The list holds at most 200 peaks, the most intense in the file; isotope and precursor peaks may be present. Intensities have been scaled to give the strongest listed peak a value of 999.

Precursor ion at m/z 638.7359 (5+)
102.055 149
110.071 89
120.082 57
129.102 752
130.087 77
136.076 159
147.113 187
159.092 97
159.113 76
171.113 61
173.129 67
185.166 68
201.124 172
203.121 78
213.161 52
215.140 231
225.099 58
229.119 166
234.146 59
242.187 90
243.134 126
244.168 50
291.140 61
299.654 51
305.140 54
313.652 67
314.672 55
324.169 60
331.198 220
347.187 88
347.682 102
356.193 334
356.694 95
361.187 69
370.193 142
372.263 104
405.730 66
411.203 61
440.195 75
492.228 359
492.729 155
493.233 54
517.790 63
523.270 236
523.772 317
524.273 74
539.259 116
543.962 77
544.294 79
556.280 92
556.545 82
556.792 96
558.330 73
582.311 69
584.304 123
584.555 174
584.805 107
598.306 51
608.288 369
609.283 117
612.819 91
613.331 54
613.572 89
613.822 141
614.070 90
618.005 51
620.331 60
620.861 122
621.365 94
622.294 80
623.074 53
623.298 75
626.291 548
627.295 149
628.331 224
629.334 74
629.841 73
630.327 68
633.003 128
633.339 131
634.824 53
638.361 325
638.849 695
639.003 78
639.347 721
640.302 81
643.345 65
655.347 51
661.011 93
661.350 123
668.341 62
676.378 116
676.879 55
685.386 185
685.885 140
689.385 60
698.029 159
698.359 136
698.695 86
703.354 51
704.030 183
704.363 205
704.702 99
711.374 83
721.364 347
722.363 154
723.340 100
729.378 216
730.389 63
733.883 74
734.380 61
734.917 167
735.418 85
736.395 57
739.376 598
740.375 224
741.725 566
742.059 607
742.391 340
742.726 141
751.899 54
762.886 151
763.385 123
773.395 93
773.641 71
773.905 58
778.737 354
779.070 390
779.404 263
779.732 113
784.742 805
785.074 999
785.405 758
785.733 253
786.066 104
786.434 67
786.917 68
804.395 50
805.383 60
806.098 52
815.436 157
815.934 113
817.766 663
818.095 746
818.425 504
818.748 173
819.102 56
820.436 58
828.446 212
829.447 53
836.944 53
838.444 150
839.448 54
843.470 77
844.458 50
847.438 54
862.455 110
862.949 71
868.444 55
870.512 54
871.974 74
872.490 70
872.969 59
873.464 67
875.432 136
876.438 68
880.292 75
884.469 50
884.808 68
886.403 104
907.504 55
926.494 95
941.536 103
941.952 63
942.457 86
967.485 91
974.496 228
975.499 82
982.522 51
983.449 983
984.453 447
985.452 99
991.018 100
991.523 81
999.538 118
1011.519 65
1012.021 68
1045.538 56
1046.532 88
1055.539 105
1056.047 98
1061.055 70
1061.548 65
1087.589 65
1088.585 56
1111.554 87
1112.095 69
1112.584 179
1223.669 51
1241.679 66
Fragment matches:
| m/z | ion |
|---|---|
| 102.055 | imm. E |
| 110.071 | imm. H |
| 129.102 | y1-H2O+ |
| 130.087 | y1-NH3+ |
| 136.076 | imm. Y |
| 147.113 | y1+ |
| 159.113 | a2+ |
| 173.129 | internal SL-CO |
| 185.166 | internal LV-CO |
| 201.124 | internal SL |
| 213.161 | internal LV |
| 215.140 | internal EL-CO |
| 225.099 | internal SH |
| 229.119 | internal VE |
| 234.146 | y2+ |
| 242.187 | internal KI |
| 243.134 | internal EL |
| 305.140 | b6-NH3++ |
| 313.652 | b6++ |
| 324.169 | b3+ |
| 331.198 | y3+ |
| 361.187 | b7-H2O++ |
| 370.193 | b7++ |
| 411.203 | b4+ |
| 492.228 | y8++ |
| 492.729 | y8++ isotope |
| 493.233 | y8++ 2nd isotope |
| 539.259 | b5+ |
| 556.280 | y9++ |
| 608.288 | b6-H2O+ |
| 612.819 | y10++ |
| 618.005 | y15+++ |
| 626.291 | b6+ |
| 627.295 | b6+ isotope |
| 661.011 | y16+++ |
| 661.350 | y16+++ isotope |
| 668.341 | y11-H2O++ |
| 704.030 | y17+++ |
| 704.363 | y17+++ isotope |
| 704.702 | y17+++ 2nd isotope |
| 721.364 | b7-H2O+ |
| 722.363 | b7-H2O+ isotope |
| 723.340 | y6+ |
| 733.883 | b13++ |
| 734.380 | b13++ isotope |
| 736.395 | b19+++ |
| 739.376 | b7+ |
| 740.375 | b7+ isotope |
| 741.725 | y18+++ |
| 742.059 | y18+++ isotope |
| 742.391 | y18+++ 2nd isotope |
| 742.726 | y18+++ 3rd isotope |
| 784.742 | y19+++ |
| 785.074 | y19+++ isotope |
| 785.405 | y19+++ 2nd isotope |
| 785.733 | y19+++ 3rd isotope |
| 817.766 | y20+++ |
| 818.095 | y20+++ isotope |
| 818.425 | y20+++ 2nd isotope |
| 820.436 | b8-H2O+ |
| 838.444 | b8+ |
| 839.448 | b8+ isotope |
| 862.455 | b15++ |
| 884.469 | y22+++ |
| 884.808 | y22+++ isotope |
| 886.403 | y7+ |
| 926.494 | y15++ |
| 967.485 | b9+ |
| 974.496 | b17-H2O++ |
| 982.522 | y16-NH3++ |
| 983.449 | y8+ |
| 984.453 | y8+ isotope |
| 985.452 | y8+ 2nd isotope |
| 991.018 | y16++ |
| 991.523 | y16++ isotope |
| 1046.532 | y17-H2O++ |
| 1055.539 | y17++ |
| 1056.047 | y17++ isotope |
| 1111.554 | y9+ |
| 1112.095 | y18++ |
Suggested sequence: VSHSQSLVELEEKEKIELKPYDYNPSK 99%
Modifications: none | Chemical formula: C142H225N35O48 | Mass error: +5.9 ppm | Matched intensity: 56% | Cleavages seen: 20 of 26 | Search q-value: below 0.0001 | Source protein: Indolepyruvate oxidoreductase subunit IorA (iorA2, Q6LZB6) | Residues: 162-188 | Organism: Methanococcus maripaludis | Neutral mass: 3188.643 Da | Residues the ladder does not order: V1-H3, E14-K15, I16-E17, D22-N24
Likely also present: VKFEDNAAVIVTPEGTPK [z=3] - y2+ 244.168, y6+ 628.331, y7+ 729.378, b7+ 804.395, y8+ 828.446, b8+ 875.432, y9+ 941.536

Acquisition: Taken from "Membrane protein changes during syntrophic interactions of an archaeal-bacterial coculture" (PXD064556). The study covers Nitratidesulfovibrio vulgaris str. Hildenborough and Methanococcus maripaludis S2. The sample: treatment: monoculture; material: whole cells; medium: CCMA medium, anaerobic, 37 °C; time: stationary phase. enzyme=trypsin. Mass spectrometer: Orbitrap Exploris 480. Fragmentation method: HCD.